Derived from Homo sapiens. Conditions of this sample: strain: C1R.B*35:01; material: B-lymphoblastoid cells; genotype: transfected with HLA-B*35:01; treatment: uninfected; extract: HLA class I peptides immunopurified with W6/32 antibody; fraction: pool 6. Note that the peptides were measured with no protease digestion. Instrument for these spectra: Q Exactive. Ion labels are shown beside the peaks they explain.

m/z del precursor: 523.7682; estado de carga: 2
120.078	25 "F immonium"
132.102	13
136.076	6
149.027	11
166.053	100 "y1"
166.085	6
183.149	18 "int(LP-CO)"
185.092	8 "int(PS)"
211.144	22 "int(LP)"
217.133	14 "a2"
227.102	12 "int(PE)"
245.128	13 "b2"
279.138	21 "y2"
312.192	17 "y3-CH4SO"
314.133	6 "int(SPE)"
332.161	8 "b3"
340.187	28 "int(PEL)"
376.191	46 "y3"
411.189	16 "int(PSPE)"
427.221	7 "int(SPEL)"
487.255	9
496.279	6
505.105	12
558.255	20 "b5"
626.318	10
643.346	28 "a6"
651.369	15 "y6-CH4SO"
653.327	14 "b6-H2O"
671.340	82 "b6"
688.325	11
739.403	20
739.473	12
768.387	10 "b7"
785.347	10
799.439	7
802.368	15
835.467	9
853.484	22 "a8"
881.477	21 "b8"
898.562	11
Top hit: FPSPELPLM(ox)
How sure: almost certain, 99%
Monoisotopic mass: 1045.5154 Da
Precursor mass error: +6.1 ppm
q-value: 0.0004
From protein: Nuclear receptor-binding factor 2 (NRBF2, Q96F24)
Species: Homo sapiens
Neutral mass: 1045.522 Da
Order taken from the database: F1-P2, P4-E5